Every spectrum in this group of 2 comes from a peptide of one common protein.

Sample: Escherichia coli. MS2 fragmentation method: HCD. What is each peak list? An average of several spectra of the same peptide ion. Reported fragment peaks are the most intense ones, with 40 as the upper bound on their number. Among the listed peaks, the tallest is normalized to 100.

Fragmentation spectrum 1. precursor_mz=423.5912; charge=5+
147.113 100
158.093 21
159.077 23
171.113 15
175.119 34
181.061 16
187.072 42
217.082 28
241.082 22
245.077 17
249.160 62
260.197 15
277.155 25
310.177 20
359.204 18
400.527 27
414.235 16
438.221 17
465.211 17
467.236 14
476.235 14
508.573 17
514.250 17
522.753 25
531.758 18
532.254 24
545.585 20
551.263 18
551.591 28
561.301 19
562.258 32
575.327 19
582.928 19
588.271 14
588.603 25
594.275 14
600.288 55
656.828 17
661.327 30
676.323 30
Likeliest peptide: ADEEENNLHEEKDEERK
Certainty: near certain
Fragment ions:
y1	147.113
y9(2+)	600.288
b2	187.072
y5	676.323
int. DE-CO	217.082
y9(3+)	400.527
y8-H2O(2+)	522.753
a2	159.077
y4	561.301
y8(2+)	531.758
y12(3+)	514.250
y10(3+)	438.221
int. DE	245.077
y10(2+)	656.828
y11(3+)	476.235
y7(2+)	467.236

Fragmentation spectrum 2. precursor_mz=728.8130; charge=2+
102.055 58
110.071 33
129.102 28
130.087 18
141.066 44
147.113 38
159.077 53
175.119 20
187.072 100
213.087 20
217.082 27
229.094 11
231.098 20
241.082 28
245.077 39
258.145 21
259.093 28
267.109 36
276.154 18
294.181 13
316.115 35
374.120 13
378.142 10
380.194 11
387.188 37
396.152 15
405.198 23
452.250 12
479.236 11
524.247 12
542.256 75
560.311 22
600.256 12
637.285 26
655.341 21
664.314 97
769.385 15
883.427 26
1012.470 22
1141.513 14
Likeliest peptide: ADEEENNLHEEK
Certainty: near certain
Fragment ions:
b2	187.072
y4	542.256
Imm-E	102.055
a2	159.077
int. DE	245.077
y1	147.113
y3-H2O	387.188
int. HE	267.109
b3	316.115
Imm-H	110.071
int. EE-H2O	241.082
int. EE	259.093
y1-H2O	129.102
int. DE-CO	217.082
y7	883.427
y3	405.198
y8	1012.470
y5	655.341
y2-H2O	258.145
int. EE-CO	231.098
y1-NH3	130.087
y2	276.154
y6	769.385
int. HEE	396.152
y9	1141.513
int. DEE	374.120
y4-H2O	524.247
int. NN	229.094
int. LHE	380.194
int. NNLH	479.236
int. HEE-H2O	378.142

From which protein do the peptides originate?
Formate dehydrogenase-O iron-sulfur subunit (fdoH, P0AAJ5).

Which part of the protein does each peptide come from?
ADEEENNLHEEK (284-295), ADEEENNLHEEKDEERK (284-300).

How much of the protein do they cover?
6% (17 of 300 residues).